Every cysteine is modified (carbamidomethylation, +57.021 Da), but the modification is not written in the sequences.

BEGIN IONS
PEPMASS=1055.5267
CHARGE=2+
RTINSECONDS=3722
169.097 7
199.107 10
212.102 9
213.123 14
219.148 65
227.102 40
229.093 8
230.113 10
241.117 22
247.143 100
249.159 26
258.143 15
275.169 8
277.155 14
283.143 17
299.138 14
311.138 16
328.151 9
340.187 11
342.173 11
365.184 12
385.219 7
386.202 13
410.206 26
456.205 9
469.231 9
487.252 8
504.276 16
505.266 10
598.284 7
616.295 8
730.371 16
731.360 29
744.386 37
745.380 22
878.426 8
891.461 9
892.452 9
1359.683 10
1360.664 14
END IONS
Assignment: VFYLGGNPEIEFPE[Methyl]TQQK
ID confidence: about even
Precursor neutral mass: 2109.039 Da
What each peak is:
y2: 275.169
y4: 504.276
y6: 744.386
y7: 891.461
y11: 1359.683
b2: 247.143
b3: 410.206
y2-NH3: 258.143
y3-H2O: 385.219
y3-NH3: 386.202
y4-NH3: 487.252
a2: 219.148
PE-CO internal: 199.107
NP internal: 212.102
PE[Methyl]-CO internal: 213.123
PE internal: 227.102
GGN internal: 229.093
TQ internal: 230.113
PE[Methyl] internal: 241.117
YL-CO internal: 249.159
YL internal: 277.155
FY-CO internal: 283.143
FY internal: 311.138
PEI internal: 340.187
LGGN internal: 342.173
PEIE internal: 469.231
PE[Methyl]TQQ internal: 598.284
PEIEF internal: 616.295

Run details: Digestion was done with trypsin. Precursors were fragmented using HCD.